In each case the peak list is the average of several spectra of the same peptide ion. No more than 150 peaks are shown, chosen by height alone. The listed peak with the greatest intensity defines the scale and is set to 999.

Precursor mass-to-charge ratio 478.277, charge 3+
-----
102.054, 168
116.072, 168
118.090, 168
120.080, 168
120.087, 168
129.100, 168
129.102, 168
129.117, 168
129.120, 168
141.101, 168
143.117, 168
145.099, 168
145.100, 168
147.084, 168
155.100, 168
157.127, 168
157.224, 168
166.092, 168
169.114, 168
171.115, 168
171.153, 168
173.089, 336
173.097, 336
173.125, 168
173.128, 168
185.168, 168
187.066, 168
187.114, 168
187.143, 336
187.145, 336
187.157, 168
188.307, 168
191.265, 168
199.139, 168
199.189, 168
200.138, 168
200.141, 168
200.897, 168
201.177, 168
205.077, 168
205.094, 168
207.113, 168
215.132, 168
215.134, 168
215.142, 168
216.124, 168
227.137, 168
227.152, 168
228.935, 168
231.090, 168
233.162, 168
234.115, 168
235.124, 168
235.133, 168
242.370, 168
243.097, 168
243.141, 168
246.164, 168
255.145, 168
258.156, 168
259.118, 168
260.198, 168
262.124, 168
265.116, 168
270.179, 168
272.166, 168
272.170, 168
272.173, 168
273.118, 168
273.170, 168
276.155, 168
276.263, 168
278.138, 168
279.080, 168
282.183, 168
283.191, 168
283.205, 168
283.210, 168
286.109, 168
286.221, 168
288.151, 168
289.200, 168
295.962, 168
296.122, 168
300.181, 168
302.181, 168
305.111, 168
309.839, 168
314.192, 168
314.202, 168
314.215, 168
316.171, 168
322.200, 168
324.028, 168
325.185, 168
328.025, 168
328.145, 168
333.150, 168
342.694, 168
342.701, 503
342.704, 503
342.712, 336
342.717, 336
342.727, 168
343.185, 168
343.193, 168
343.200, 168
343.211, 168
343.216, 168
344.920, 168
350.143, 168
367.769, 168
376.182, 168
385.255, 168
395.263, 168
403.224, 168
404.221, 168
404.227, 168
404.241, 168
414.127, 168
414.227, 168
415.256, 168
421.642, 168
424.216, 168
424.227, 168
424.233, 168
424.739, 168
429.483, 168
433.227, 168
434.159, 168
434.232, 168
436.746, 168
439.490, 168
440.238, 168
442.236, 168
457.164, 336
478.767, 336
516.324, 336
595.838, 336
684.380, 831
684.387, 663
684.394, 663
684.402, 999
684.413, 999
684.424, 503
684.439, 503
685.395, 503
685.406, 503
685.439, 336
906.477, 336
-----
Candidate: TIAIKSGDVYIPR
Match confidence: 90%
Mods: none; Chemical formula: C65H109N17O19; Calculated monoisotopic mass: 1431.8086 Da; Intensity explained: 5%; Bond coverage: 4 of 12; Organism: Zea mays; Residues the ladder does not order: T1-I2, A3-K5, S6-Y10, P12-R13
Matched peaks: 187.145 a2, 906.477 y8, 129.117 R immonium, 215.142 b2, 255.145 y2-NH3, 272.173 y2, 385.255 y3

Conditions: The biological source of the sample is Zea mays. Precursors were fragmented using CID.